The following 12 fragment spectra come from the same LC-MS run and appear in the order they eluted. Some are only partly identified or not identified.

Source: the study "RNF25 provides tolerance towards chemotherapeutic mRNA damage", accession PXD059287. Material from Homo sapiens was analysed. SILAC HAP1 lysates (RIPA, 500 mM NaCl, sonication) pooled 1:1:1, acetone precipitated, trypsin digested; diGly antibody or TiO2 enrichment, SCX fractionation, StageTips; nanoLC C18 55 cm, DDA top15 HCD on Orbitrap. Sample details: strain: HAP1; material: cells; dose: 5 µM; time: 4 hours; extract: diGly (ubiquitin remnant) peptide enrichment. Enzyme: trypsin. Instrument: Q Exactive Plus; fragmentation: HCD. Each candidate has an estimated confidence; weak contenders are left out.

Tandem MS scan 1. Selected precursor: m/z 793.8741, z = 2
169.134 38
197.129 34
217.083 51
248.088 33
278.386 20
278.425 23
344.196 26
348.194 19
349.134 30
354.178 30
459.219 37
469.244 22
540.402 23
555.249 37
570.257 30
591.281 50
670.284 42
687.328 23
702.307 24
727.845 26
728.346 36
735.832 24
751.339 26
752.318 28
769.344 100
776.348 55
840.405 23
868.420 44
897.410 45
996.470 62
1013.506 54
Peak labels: 248.09 y_2 | 349.13 y_3 | 591.28 y_4 | 197.13 b_2 | 469.24 b_5 | 769.34 b_8 | 868.42 b_9 | 996.47 b_10 | 727.85 b_13 2+ | 702.31 y_5-NH3 | 735.83 y_13-NH3 2+ | 751.34 b_8-H2O | 752.32 b_8-NH3 | 169.13 a_2 | 217.08 internal-TD | 344.20 internal-K[GG]T | 459.22 internal-K[GG]TD | 555.25 internal-PSGQNA | 728.35 b_13 2+ M+1
Matches:
  VPSGQNADVQK[GG]TDN, probability 0.98
Modifications: a diglycine remnant of ubiquitin on K11 | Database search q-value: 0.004 | Taxon: Homo sapiens

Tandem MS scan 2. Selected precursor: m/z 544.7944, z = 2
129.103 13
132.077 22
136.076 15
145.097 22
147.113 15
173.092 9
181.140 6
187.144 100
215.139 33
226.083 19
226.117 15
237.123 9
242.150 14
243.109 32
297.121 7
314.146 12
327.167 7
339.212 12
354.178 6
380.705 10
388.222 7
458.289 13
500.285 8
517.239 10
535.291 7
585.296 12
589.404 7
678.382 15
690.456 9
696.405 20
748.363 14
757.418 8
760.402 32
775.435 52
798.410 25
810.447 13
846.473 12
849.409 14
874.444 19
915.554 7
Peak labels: 147.11 y_1 | 678.38 y_6 | 775.44 y_7 | 388.22 y_7 2+ | 846.47 y_8 | 243.11 b_2 | 314.15 b_3 | 129.10 y_1-H2O | 757.42 y_7-H2O | 226.08 b_2-NH3 | 297.12 b_3-NH3 | 136.08 imm Y
Matches:
  NQAPPGLYTK, probability 0.80

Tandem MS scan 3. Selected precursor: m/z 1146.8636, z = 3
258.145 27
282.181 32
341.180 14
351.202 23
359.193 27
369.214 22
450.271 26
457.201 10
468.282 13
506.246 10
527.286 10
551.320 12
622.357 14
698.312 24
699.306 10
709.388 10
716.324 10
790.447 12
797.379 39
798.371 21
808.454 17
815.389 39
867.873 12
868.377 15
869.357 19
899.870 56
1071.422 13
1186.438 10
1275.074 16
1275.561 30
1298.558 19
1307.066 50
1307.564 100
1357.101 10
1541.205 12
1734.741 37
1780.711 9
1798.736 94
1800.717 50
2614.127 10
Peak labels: 506.25 y_4 | 869.36 y_7 | 1071.42 y_9 | 1186.44 y_10 | 1798.74 y_15 | 899.87 y_15 2+ | 1307.07 y_24 2+ | 258.15 b_3 | 359.19 b_4 | 1734.74 y_15-CH4SO | 1780.71 y_15-H2O | 867.87 y_15-CH4SO 2+ | 1298.56 y_24-NH3 2+ | 341.18 b_4-H2O | 551.32 b_6-H2O | 622.36 b_7-H2O | 709.39 b_8-H2O | 808.45 b_9-H2O | 282.18 internal-PIA | 369.21 internal-GTPI | 468.28 internal-PIASV | 868.38 y_15-CH4SO 2+ M+1 | 1307.56 y_24 2+ M+1
Matches:
  TVGTPIASVPGSTNTGTVPGSEK[GG]DSDSM[Oxidation]ETEEK, probability 0.90
Modifications: a diglycine remnant of ubiquitin on K23 and oxidation on M28 | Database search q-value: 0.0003 | Taxon: Homo sapiens

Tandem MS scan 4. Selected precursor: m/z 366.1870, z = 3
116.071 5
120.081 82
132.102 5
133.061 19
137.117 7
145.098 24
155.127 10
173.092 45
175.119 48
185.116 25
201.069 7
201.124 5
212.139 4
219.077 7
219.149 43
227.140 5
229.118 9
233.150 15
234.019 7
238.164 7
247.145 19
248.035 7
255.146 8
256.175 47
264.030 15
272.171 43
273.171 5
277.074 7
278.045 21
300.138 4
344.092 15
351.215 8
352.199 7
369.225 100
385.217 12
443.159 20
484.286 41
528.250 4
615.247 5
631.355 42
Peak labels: 175.12 y_1 | 272.17 y_2 | 369.23 y_3 | 185.12 y_3 2+ | 173.09 b_2 | 615.25 b_5 | 255.15 y_2-NH3 | 351.22 y_3-H2O | 352.20 y_3-NH3 | 145.10 a_2 | 443.16 internal-VC[+125.0477]D
Matches:
  TAVC[+125.0477]DIPPR, probability 0.90

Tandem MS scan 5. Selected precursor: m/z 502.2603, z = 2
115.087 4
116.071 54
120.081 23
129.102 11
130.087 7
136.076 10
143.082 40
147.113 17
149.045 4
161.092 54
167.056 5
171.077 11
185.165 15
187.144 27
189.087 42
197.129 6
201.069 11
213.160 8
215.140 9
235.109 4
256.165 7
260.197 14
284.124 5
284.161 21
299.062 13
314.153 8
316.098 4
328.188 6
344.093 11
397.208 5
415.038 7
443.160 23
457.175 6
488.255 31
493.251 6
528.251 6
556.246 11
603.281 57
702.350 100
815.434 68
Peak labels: 147.11 y_1 | 260.20 y_2 | 488.26 y_3 | 603.28 y_4 | 702.35 y_5 | 815.43 y_6 | 189.09 b_2 | 129.10 y_1-H2O | 130.09 y_1-NH3 | 171.08 b_2-H2O | 284.16 b_3-H2O | 161.09 a_2 | 493.25 precursor-H2O 2+ | 185.17 internal-IV-CO | 187.14 internal-TI-CO | 197.13 internal-TI-H2O | 213.16 internal-IV | 215.14 internal-TI | 316.10 internal-DC[+125.0477]-CO | 328.19 internal-IVD | 344.09 internal-DC[+125.0477] | 443.16 internal-VDC[+125.0477] | 457.18 internal-DC[+125.0477]L | 556.25 internal-IVDC[+125.0477]
Matches:
  STIVDC[+125.0477]LK, probability 0.90
Taxon: Homo sapiens

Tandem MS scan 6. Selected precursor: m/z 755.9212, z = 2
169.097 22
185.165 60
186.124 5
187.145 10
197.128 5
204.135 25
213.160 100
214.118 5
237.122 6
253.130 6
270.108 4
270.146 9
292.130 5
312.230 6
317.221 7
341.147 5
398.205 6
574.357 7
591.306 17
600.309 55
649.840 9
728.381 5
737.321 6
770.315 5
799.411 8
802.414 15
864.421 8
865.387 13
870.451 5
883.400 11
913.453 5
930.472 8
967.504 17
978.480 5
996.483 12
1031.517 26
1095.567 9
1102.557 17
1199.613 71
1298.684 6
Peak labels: 204.14 y_2 | 317.22 y_3 | 574.36 y_6 | 802.41 y_7 | 930.47 y_8 | 1031.52 y_9 | 1102.56 y_10 | 1199.61 y_11 | 600.31 y_11 2+ | 1298.68 y_12 | 649.84 y_12 2+ | 213.16 b_2 | 312.23 b_3 | 186.12 y_2-H2O | 913.45 y_8-NH3 | 591.31 y_11-H2O 2+ | 185.17 a_2 | 169.10 internal-PA | 197.13 internal-VP | 270.15 internal-PAT | 398.21 internal-PATQ
Matches:
  LVVPATQC[+125.0477]GSLIGK, probability 0.90
Taxon: Homo sapiens

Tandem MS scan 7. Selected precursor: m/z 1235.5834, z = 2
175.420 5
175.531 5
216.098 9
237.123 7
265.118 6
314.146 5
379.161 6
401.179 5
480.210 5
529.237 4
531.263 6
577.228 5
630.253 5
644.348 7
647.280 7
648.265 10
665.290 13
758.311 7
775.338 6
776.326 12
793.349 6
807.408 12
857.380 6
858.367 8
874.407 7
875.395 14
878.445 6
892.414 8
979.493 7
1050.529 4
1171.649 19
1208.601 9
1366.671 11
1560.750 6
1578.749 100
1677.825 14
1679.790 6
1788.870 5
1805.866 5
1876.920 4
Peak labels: 531.26 y_4 | 644.35 y_5 | 807.41 y_6 | 878.45 y_7 | 979.49 y_8 | 1050.53 y_9 | 1208.60 y_11 | 1366.67 y_13 | 1578.75 y_15 | 1677.83 y_16 | 1805.87 y_17 | 1876.92 y_18 | 265.12 b_2 | 379.16 b_3 | 480.21 b_4 | 665.29 b_6 | 793.35 b_7 | 892.41 b_8 | 1560.75 y_15-H2O | 577.23 b_5-NH3 | 647.28 b_6-H2O | 648.27 b_6-NH3 | 775.34 b_7-H2O | 776.33 b_7-NH3 | 874.41 b_8-H2O | 875.40 b_8-NH3 | 237.12 a_2 | 216.10 internal-NT | 314.15 internal-NAQ | 401.18 internal-NTNA
Matches:
  TYNTNAQVPDSAGTATAYLC[+125.0477]GVK, probability 0.90
Taxon: Homo sapiens

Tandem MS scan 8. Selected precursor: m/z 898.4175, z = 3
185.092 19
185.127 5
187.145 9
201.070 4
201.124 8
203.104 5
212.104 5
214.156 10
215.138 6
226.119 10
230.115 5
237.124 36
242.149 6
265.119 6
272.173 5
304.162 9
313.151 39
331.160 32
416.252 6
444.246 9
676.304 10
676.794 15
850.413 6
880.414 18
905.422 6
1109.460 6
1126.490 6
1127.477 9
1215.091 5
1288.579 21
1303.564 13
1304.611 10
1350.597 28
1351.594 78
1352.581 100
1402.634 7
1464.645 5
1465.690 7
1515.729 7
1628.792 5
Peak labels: 304.16 y_2 | 331.16 y_5 2+ | 1303.56 y_10 | 1402.63 y_11 | 1515.73 y_12 | 1628.79 y_13 | 1215.09 y_20 2+ | 265.12 b_2 | 237.12 a_2
Matches:
  TYSWDNAQVILVGNKC[+125.0477]DLEDER, probability 0.90
Taxon: Homo sapiens

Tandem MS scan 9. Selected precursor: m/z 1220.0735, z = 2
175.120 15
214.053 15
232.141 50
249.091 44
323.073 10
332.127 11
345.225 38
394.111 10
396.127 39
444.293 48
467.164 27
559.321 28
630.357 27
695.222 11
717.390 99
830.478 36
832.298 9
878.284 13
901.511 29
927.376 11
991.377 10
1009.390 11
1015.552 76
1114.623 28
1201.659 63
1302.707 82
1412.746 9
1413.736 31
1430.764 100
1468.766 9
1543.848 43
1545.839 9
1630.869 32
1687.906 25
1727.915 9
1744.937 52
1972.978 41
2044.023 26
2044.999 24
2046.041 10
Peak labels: 175.12 y_1 | 232.14 y_2 | 345.23 y_3 | 444.29 y_4 | 559.32 y_5 | 630.36 y_6 | 717.39 y_7 | 830.48 y_8 | 901.51 y_9 | 1015.55 y_10 | 1114.62 y_11 | 1201.66 y_12 | 1302.71 y_13 | 1430.76 y_14 | 1543.85 y_15 | 1630.87 y_16 | 1687.91 y_17 | 1744.94 y_18 | 1972.98 y_19 | 2044.02 y_20 | 249.09 b_2 | 396.13 b_3 | 467.16 b_4 | 695.22 b_5 | 1009.39 b_9 | 1412.75 y_14-H2O | 1413.74 y_14-NH3 | 1727.92 y_18-NH3 | 332.13 b_3-CH4SO | 832.30 b_8-CH4SO | 878.28 b_8-H2O | 991.38 b_9-H2O
Matches:
  TM[+15.9949]M[+15.9949]AC[+125.0477]GGSIQTSVNALSADVLGR, probability 0.90
Taxon: Homo sapiens

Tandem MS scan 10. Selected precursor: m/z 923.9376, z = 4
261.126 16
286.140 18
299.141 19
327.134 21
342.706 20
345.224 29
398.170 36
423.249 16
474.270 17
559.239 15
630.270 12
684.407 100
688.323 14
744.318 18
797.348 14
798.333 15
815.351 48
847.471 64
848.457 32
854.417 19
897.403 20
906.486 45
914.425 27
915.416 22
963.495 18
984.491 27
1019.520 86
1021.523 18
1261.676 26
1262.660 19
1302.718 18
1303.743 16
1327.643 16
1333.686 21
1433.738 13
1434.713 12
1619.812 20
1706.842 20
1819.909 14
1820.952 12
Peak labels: 345.22 y_3 | 474.27 y_4 | 684.41 y_6 | 342.71 y_6 2+ | 847.47 y_7 | 1019.52 y_9 | 1433.74 y_12 | 1619.81 y_14 | 1706.84 y_15 | 1819.91 y_16 | 559.24 b_6 | 630.27 b_7 | 744.32 b_8 | 815.35 b_9 | 914.43 b_10 | 327.13 b_4-H2O | 797.35 b_9-H2O | 798.33 b_9-NH3 | 897.40 b_10-NH3 | 261.13 internal-IM[+15.9949] | 286.14 internal-DVA
Matches:
  AEGSDVANAVLDGADC[+125.0477]IM[+15.9949]LSGETAK[+114.0429]GDYPLEAVR, probability 0.90
Taxon: Homo sapiens

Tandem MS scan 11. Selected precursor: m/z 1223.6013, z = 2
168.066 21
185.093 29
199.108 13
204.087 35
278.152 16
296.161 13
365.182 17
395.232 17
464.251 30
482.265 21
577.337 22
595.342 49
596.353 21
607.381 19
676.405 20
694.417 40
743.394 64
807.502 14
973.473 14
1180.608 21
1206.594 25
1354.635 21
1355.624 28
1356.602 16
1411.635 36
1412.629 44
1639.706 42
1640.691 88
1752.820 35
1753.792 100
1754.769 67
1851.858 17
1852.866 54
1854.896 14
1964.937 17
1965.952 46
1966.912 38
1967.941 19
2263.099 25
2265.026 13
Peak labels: 743.39 y_6 | 1354.64 y_13 | 1411.64 y_14 | 1639.71 y_15 | 1851.86 y_17 | 1964.94 y_18 | 185.09 b_2 | 482.27 b_5 | 595.34 b_6 | 694.42 b_7 | 807.50 b_8 | 365.18 b_4-H2O | 464.25 b_5-H2O | 577.34 b_6-H2O | 676.41 b_7-H2O | 278.15 internal-PPT-H2O | 296.16 internal-PPT | 395.23 internal-PPTV | 607.38 internal-PPTVLV | 1412.63 y_14 M+1
Matches:
  SPPTVLVIC[+125.0477]GPGNNGGDGLVC[+125.0477]AR, probability 0.90
Taxon: Homo sapiens

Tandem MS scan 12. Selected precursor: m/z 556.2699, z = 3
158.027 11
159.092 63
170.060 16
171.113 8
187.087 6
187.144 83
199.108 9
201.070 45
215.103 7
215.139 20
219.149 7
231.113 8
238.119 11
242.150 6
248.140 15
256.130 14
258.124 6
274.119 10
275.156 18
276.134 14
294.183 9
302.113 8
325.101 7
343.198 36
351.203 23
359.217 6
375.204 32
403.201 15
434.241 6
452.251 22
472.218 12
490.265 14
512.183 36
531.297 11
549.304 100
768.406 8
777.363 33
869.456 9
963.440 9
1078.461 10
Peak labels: 294.18 y_2 | 351.20 y_3 | 452.25 y_4 | 549.30 y_5 | 275.16 y_5 2+ | 777.36 y_6 | 963.44 y_7 | 1078.46 y_8 | 215.14 b_2 | 343.20 b_3 | 490.27 b_4 | 434.24 y_4-H2O | 531.30 y_5-H2O | 187.14 a_2 | 171.11 internal-PT-CO | 199.11 internal-PT | 215.10 internal-VD | 238.12 internal-PTG-H2O | 242.15 internal-IQ | 248.14 internal-QF-CO | 256.13 internal-PTG | 274.12 internal-DW-CO | 276.13 internal-QF | 302.11 internal-DW | 375.20 internal-QFV | 403.20 internal-PTGF | 159.09 imm W
Matches:
  TIQFVDWC[+125.0477]PTGFK, probability 0.90